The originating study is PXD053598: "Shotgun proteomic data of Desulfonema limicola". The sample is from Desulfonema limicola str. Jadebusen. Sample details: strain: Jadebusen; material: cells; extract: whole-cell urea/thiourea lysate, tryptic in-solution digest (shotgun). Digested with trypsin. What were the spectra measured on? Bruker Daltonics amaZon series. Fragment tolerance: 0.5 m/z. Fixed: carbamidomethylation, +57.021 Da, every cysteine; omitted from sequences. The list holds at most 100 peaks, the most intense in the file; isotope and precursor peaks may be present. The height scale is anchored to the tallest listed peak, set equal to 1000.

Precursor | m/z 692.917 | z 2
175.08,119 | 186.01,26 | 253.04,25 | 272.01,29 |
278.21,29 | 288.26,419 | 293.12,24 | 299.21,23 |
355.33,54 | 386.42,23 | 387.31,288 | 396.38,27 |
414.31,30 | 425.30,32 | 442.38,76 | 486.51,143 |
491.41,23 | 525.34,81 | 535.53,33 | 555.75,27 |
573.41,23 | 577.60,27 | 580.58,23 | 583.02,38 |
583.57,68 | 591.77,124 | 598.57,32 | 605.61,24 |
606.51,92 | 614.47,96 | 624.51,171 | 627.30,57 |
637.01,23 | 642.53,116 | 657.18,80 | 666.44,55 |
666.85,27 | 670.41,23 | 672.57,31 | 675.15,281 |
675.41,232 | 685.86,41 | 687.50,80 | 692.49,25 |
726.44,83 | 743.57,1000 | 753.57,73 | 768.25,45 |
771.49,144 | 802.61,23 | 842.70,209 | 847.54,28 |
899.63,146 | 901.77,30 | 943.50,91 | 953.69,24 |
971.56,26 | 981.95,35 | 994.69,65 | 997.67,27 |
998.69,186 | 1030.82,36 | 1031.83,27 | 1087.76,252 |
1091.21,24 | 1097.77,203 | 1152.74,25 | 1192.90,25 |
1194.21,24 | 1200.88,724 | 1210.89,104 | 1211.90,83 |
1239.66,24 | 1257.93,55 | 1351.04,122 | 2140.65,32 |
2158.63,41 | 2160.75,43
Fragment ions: 175.08: y1 +R, 288.26: y2 +L, 387.31: y3 +V, 486.51: y4 +V, 614.47: y5 +Q, 743.57: y6 +E, 842.70: y7 +V, 943.50: y8 +T, 1030.82: y9 +S, 1087.76: y10 +G, 1200.88: y11 +L, 355.33: b4, 442.38: b5 +S, 642.53: b7 +TV, 771.49: b8 +E, 899.63: b9 +Q, 998.69: b10 +V, 1097.77: b11 +V, 1210.89: b12 +L, 726.44: y6-NH3, 525.34: b6-H2O, 624.51: b7-H2O, 753.57: b8-H2O, 1192.90: b12-H2O, 414.31: a5, 1031.83: y9 iso1, 1211.90: b12 iso1
Top candidate: ALLGSTVEQVVLR (near certain)
PTMs: none; Formula: C61H109N17O19; Monoisotopic mass: 1383.8086 Da; Share of listed intensity explained: 67%; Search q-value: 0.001; Protein match: Universal stress protein A (dnl_49670, A0A975GIH0); Position in protein: 278-290